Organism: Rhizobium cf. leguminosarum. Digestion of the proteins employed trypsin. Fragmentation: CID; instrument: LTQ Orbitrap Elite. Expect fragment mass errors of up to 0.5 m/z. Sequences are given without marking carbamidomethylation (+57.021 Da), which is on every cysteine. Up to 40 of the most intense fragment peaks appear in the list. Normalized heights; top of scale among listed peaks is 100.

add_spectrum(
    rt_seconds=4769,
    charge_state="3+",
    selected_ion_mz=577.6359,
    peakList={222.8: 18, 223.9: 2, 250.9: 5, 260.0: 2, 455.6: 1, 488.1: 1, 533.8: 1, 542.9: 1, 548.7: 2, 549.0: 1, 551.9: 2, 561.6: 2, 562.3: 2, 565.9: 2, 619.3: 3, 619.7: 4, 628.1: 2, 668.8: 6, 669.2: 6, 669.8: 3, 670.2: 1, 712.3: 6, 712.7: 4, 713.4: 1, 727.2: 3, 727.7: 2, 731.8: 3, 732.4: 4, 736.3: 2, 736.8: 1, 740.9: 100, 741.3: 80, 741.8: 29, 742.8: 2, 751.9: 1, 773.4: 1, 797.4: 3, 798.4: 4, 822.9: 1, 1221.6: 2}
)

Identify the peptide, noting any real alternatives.
SYGSVDVLHGIDLDIK
Posterior probability: 0.99

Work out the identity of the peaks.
[(222.8, "a2"), (260.0, "y2"), (619.7, "y11++"), (669.2, "y12++"), (712.3, "y13++"), (731.8, "y14-H2O++"), (736.3, "b14++"), (740.9, "y14++")]

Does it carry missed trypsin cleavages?
Missed sites: 0.

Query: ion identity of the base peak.
The signal at m/z 740.9 is annotated y14++: the last 14 residues (GSVDVLHGIDLDIK), charge 2+.

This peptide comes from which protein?
ABC transporter ATP-binding protein (A4A59_20235, A0A154IHR2, Rhizobium leguminosarum), residues 12 to 27; it is shared, with other genes numbering 9.